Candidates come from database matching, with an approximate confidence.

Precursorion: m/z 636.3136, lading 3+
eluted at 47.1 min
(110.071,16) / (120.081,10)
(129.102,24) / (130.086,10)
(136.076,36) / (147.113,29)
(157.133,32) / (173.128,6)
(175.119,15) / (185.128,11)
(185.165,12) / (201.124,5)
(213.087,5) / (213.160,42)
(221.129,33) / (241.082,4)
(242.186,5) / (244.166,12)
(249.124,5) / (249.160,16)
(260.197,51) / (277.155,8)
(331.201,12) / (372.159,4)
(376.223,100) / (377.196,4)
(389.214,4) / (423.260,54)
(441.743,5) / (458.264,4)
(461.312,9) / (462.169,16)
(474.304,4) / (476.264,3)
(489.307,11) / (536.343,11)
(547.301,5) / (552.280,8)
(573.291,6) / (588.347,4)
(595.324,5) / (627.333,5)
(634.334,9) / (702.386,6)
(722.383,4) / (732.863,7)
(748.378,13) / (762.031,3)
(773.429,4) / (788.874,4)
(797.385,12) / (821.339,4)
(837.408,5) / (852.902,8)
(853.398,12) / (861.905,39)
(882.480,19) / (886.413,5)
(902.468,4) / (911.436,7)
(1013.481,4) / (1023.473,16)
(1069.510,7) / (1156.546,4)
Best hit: ALEENRYEEANNSLVR
Assignment confidence: 0.99
Formula: C79H127N25O30
Explained intensity: 23%
Backbone bonds with an ion: 9 of 15
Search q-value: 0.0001
Taxon: Dehalobacter restrictus
Interpreted peaks: {"136.076": "imm. Y", "157.133": "a2", "175.119": "y1", "185.128": "b2", "474.304": "y4", "588.347": "y5", "702.386": "y6", "732.863": "y12^2", "773.429": "y7", "788.874": "y13-NH3^2", "797.385": "y13^2", "852.902": "y14-H2O^2", "853.398": "y14-NH3^2", "861.905": "y14^2", "902.468": "y8"}

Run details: The sample was obtained from Dehalobacter restrictus. Enzyme: trypsin. The fragmentation method was HCD, and the measurements were made on Orbitrap Exploris 480.